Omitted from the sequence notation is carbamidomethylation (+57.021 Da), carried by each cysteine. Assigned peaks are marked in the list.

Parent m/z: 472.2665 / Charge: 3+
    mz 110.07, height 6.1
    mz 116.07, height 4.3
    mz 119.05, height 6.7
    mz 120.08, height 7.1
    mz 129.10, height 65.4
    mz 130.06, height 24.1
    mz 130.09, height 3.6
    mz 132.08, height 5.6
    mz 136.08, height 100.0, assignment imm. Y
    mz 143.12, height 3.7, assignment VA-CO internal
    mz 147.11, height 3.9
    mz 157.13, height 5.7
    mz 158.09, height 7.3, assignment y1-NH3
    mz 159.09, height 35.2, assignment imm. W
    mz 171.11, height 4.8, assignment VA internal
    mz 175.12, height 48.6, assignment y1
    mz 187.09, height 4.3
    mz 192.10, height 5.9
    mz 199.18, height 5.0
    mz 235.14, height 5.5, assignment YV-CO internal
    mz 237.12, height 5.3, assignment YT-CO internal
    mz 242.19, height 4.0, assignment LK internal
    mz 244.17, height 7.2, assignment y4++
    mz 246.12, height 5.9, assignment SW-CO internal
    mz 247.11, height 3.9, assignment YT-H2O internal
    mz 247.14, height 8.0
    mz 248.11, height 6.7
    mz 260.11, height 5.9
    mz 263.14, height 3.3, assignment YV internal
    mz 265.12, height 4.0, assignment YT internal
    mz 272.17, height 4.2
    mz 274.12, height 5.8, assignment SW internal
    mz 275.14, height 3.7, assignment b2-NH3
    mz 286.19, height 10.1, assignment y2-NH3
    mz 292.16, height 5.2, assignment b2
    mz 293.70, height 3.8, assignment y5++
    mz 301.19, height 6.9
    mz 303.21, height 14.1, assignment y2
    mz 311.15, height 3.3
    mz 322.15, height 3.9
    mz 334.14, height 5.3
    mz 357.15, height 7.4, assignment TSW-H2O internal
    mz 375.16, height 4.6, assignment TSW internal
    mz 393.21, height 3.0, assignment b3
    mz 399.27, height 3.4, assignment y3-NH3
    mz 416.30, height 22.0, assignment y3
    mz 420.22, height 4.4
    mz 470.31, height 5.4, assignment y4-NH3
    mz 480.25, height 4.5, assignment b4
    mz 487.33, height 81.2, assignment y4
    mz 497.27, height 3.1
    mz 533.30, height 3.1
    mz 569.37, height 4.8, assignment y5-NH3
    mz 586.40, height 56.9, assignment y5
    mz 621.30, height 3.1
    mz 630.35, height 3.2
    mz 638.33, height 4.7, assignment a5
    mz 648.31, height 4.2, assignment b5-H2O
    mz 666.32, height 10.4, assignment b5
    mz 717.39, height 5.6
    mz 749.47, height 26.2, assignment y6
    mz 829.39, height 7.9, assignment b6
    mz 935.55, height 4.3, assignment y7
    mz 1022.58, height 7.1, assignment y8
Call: KYTSWYVALKR
Match probability: 0.99
Chemical formula: C68H103N17O16
Theoretical neutral mass: 1413.7769 Da
Matched intensity: 72%
Bonds covered: 9 of 10
Organism: Homo sapiens
Precursor neutral mass: 1413.778 Da

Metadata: The sample under study is from Homo sapiens. Recorded for this sample: material: fibroblast cells; treatment: interleukin 1-beta; extract: nuclear protein fraction; method: data-dependent LC-MS/MS, Q Exactive, label-free. The peptides come from proteins digested with trypsin. Fragmentation by HCD.